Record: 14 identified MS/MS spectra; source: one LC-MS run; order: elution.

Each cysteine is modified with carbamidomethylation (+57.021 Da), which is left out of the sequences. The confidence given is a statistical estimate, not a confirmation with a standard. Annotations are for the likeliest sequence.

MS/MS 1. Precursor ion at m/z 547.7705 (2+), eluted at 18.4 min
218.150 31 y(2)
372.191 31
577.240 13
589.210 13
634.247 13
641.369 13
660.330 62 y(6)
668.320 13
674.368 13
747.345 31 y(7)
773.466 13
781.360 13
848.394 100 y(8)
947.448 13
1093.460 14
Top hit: FVTSPETDAK - probable, 90%

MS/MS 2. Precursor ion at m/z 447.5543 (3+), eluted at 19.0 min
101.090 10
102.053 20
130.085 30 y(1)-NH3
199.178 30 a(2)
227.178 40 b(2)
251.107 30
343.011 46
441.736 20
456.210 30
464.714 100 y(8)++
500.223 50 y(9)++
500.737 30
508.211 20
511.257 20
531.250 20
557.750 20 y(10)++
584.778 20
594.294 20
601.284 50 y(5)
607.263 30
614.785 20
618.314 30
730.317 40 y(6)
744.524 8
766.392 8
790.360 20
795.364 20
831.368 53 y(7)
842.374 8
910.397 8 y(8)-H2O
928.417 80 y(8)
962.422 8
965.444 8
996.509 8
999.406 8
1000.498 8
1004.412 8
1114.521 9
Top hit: IIDAPTEEGHMK - secure, 99%

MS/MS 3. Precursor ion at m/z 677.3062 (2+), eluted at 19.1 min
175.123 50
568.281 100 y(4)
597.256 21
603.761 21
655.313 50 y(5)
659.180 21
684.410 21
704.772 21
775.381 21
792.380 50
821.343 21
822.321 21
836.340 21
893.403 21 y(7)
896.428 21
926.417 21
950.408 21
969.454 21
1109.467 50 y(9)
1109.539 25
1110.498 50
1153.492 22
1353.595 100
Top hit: FPDTTHSYTER - probable, 90%

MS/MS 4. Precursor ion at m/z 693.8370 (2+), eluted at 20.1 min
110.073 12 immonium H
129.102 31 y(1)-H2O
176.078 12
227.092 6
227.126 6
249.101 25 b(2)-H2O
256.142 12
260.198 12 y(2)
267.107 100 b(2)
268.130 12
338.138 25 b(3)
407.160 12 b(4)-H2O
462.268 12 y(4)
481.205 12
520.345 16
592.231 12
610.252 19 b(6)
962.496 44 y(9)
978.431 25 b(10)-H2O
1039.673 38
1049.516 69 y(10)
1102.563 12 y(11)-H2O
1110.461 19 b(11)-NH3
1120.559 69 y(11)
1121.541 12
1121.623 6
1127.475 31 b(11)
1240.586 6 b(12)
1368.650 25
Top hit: EHASGQVTDAMLK - secure, 99%

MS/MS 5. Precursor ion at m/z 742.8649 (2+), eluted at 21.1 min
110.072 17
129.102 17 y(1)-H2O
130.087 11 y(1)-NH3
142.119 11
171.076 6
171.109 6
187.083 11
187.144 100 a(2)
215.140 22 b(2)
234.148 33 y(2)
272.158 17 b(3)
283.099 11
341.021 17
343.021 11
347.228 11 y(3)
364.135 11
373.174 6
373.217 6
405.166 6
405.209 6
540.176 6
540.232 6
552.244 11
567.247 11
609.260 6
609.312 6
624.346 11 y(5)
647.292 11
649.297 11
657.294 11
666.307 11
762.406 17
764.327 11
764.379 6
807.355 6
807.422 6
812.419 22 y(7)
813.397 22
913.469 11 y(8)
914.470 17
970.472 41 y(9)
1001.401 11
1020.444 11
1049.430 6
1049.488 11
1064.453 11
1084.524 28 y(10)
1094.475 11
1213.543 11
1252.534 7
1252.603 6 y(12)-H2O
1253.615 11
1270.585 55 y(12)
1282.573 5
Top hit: TLGENGTSTNYISK - secure, 99%

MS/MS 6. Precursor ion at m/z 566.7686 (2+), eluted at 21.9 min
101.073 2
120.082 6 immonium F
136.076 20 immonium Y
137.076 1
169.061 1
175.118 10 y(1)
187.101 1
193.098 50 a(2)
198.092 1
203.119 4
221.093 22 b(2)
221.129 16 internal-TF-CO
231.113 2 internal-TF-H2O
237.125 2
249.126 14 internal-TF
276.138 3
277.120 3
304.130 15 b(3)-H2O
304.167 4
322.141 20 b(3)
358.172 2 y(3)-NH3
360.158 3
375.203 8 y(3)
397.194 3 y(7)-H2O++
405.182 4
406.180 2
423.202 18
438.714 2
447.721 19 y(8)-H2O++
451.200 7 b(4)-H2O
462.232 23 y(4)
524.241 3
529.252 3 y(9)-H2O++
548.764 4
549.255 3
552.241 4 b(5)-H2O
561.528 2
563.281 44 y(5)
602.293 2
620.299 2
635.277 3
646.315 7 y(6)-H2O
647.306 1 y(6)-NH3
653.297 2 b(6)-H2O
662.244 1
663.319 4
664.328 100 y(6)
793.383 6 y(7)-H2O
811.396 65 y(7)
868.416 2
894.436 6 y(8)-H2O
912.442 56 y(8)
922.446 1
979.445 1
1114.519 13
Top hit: GYTFTTSAER - secure, 99%

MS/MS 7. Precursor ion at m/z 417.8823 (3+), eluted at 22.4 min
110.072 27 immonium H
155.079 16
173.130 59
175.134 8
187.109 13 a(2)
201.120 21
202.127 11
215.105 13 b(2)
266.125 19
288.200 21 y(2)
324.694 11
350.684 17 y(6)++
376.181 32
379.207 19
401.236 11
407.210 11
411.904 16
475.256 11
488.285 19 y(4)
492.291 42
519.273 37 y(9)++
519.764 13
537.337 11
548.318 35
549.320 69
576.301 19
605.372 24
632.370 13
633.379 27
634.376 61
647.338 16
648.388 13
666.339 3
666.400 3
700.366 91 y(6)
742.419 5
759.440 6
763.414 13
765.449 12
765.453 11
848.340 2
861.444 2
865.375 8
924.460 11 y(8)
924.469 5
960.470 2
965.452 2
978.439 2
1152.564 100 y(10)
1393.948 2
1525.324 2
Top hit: VDLSHPDAELR - secure, 99%

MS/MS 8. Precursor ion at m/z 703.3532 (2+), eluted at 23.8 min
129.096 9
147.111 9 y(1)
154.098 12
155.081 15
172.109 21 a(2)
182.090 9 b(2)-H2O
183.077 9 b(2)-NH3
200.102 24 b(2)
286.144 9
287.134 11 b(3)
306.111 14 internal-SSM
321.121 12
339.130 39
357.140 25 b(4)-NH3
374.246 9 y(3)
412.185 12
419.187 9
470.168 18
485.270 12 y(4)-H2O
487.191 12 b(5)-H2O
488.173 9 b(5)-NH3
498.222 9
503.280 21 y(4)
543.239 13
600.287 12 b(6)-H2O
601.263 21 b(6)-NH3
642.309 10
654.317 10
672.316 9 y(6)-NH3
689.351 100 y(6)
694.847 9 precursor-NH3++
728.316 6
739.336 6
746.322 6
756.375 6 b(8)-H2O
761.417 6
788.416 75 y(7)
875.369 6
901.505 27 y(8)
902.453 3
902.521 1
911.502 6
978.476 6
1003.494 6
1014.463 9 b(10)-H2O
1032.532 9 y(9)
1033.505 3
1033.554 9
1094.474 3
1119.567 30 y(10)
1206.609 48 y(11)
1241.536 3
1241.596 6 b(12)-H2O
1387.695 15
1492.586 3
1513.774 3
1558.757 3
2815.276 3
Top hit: QASSMIVGEENIK - secure, 99%

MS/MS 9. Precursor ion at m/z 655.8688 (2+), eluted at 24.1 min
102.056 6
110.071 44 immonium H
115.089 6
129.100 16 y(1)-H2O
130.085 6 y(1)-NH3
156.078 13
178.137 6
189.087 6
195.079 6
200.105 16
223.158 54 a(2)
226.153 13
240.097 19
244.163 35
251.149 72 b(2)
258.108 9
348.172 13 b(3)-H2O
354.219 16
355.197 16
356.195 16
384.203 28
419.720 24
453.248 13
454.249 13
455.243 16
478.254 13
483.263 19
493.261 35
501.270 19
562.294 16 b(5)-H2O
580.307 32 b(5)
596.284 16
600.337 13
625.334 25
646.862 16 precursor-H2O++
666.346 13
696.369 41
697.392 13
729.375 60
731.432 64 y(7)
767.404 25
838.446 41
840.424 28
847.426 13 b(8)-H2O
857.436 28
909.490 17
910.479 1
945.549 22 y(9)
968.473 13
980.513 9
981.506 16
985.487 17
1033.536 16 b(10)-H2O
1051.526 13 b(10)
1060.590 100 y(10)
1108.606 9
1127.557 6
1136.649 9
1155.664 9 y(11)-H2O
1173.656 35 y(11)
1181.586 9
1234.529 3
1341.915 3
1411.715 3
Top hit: HLDTLPSTVSIK - probable, 90%

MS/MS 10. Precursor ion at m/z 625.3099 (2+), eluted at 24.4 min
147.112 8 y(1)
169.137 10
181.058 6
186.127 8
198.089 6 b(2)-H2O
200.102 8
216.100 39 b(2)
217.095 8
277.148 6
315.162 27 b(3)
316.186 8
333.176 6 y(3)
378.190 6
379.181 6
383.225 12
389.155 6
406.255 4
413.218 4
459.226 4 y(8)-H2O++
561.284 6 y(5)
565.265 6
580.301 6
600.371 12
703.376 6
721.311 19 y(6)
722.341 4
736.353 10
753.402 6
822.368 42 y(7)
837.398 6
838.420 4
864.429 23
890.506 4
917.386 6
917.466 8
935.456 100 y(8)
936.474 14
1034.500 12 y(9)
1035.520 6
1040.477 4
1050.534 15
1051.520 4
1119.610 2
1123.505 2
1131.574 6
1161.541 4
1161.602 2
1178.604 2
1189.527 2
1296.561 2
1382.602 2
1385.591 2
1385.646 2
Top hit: TNVLTCDLGEK - secure, 99%

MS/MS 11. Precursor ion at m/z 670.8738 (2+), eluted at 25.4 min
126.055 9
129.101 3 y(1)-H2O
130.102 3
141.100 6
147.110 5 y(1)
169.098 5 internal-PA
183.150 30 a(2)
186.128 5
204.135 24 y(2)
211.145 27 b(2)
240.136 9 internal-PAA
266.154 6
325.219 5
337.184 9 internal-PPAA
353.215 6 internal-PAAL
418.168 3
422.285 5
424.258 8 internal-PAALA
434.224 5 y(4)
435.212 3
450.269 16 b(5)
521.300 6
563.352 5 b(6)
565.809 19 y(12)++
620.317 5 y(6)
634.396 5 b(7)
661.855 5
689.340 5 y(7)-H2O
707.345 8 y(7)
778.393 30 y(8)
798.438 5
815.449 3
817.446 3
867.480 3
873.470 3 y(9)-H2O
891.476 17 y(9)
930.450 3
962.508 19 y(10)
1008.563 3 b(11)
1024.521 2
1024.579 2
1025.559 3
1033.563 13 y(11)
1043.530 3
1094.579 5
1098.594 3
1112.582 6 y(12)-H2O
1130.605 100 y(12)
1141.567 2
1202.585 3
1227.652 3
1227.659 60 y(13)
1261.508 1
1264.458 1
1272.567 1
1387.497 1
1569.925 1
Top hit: LPPAALASSVTEGK - secure, 99%

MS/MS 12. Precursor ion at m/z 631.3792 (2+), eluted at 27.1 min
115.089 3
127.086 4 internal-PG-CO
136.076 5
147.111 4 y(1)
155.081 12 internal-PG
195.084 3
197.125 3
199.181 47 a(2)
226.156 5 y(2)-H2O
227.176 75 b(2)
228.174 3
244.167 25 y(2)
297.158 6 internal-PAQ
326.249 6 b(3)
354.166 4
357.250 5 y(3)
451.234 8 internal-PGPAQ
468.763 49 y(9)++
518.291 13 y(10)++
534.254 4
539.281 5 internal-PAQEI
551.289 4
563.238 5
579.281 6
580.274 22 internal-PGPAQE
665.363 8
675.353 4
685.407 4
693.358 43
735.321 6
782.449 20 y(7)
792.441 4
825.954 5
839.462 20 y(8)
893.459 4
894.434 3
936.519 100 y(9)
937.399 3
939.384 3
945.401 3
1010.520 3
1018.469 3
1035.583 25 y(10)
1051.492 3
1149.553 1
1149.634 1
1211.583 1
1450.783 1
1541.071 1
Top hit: IIVPGPAQEIPK - secure, 99%

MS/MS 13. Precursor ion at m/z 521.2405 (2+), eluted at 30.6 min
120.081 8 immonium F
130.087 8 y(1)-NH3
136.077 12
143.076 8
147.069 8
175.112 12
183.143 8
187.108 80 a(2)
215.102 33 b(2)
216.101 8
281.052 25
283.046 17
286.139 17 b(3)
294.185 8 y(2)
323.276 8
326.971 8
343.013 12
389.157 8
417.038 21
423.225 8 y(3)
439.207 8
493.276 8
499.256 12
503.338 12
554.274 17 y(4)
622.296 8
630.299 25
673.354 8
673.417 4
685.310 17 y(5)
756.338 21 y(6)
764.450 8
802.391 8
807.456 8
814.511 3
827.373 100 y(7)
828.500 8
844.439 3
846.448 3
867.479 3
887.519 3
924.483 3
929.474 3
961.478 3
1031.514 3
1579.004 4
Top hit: DVAAMMEFK - secure, 99%

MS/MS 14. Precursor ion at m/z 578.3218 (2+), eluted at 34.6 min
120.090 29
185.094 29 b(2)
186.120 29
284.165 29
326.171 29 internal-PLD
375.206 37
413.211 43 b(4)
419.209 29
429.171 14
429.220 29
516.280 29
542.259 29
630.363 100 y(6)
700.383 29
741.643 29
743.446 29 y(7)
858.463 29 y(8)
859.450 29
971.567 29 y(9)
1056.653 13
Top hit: SPLDIAEAALR - probable, 90%

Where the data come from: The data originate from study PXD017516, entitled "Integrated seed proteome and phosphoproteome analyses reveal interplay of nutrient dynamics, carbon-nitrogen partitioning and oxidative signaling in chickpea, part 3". Sample from Cicer arietinum. Proteolysis: trypsin. The measurements were made on TripleTOF 6600.